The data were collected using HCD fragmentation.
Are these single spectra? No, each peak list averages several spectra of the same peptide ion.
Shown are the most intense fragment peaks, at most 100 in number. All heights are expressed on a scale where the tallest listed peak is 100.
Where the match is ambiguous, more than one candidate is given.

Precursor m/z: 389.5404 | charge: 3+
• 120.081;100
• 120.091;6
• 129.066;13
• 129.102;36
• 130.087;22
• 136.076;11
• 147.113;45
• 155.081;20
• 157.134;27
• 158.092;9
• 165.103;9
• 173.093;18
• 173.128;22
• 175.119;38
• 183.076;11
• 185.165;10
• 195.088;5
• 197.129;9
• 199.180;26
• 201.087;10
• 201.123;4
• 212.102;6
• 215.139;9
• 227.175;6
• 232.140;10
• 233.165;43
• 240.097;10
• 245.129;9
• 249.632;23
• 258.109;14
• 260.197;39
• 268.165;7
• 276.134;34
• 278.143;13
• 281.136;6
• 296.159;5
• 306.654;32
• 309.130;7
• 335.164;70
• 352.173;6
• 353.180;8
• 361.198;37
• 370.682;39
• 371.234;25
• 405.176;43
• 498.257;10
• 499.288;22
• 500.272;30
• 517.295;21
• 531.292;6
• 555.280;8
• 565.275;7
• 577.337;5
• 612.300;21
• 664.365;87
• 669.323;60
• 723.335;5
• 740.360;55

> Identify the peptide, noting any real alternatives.
EAIIAGGGHWR
Chance of being right: 0.99

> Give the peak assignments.
158.092 y1-NH3, 173.093 a2, 175.119 y1, 183.076 b2-H2O, 201.087 b2, 249.632 y3++, 278.143 y4++, 296.159 b3-H2O, 306.654 y5++, 309.130 internal GGGH, 335.164 y6++, 361.198 y2, 370.682 y7++, 498.257 y3, 555.280 y4, 612.300 y5, 669.323 y6, 723.335 y7-NH3, 740.360 y7

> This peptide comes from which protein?
Putative symporter YfeH (yfeH, P39836), residues 56 to 66.

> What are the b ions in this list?
b2.

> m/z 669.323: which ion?
The ion observed at m/z 669.323 is y6. It represents the last 6 residues (GGGHWR), charge 1+.